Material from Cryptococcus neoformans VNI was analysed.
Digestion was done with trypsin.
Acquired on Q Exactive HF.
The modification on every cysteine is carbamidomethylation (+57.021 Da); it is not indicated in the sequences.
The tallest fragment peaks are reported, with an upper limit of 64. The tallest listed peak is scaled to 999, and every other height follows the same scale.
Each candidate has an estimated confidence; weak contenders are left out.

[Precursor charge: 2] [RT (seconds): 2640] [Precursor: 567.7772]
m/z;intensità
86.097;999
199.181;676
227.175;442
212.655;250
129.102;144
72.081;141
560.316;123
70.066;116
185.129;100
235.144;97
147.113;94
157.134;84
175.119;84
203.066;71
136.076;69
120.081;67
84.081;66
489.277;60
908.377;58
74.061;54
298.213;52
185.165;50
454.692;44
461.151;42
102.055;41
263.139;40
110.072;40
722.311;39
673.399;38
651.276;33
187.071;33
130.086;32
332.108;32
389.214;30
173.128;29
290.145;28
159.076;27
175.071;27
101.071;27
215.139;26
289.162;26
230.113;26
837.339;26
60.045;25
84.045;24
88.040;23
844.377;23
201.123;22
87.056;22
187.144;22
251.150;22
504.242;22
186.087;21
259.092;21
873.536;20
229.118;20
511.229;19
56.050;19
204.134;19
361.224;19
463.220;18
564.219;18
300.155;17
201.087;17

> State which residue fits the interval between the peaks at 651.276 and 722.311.
That is a gap of 71.035, so it matches alanine (A) (residue mass 71.037).

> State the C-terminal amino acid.
That is arginine (R).

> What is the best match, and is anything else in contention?
ILADAM[+15.9949]DVDR
Certainty: secure, 99%

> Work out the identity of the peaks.
V immonium (72.081); L/I immonium (86.097); D immonium (88.040); internal-LA-CO (157.134); internal-AD-CO (159.076); y1 (175.119); internal-LA (185.129); internal-AD (187.071); a2 (199.181); b2 (227.175); y2 (290.145); b3 (298.213); internal-LAD (300.155); y3 (389.214); y8^2+ (454.692); y4 (504.242); y5 (651.276); y6 (722.311); y7 (837.339); y8-CH4SO (844.377); y8 (908.377)

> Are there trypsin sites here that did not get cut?
No missed cleavages.

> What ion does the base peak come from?
The identity of the m/z 86.097 peak is L/I immonium: the immonium ion of leucine or isoleucine.

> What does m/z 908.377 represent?
Ion y8 is the peak at m/z 908.377: the last 8 residues (ADAMDVDR), charge 1+.

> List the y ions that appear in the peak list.
y1, y2, y3, y4, y5, y6, y7 and y8.